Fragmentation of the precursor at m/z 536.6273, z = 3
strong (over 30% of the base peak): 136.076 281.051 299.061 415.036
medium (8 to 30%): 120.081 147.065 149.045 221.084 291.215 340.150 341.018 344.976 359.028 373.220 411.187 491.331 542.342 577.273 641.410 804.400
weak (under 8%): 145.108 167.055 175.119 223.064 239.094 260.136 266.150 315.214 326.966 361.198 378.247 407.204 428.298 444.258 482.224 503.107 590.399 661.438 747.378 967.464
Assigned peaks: 175.119 (y1 +R); 361.198 (y2 +W); 577.273 (y4 +SE); 747.378 (y6 +GL); 804.400 (y7 +G); 967.464 (y8 +Y); 315.214 (b2 +(+144.10)-AV); 428.298 (b3 +L); 542.342 (b4 +N); 641.410 (b5 +V); 136.076 (imm(Y)); 145.108 (intact tag)
Proposed peptide: (+144.10)-AVLNVYGGLSEWR
Reliability: 0.99
Mods: an iTRAQ 4-plex tag on the N-terminus
Elemental formula: C71[13C]3H114N19[15N]O20
Mass error: +0.7 ppm
Matched intensity: 25%
Cleavages seen: 9 of 12
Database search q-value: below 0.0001
From protein: EF-hand domain-containing family member C2 (Efhc2, Q9D485)
Residues: 302-314
Organism: Mus musculus
Observed mass: 1606.860 Da

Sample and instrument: The biological material was derived from Mus musculus. Sample conditions: material: sperm; itraq mix: Cmtm4 knockout and wild type. The peptides result from digestion with trypsin. Spectra were acquired on Q Exactive.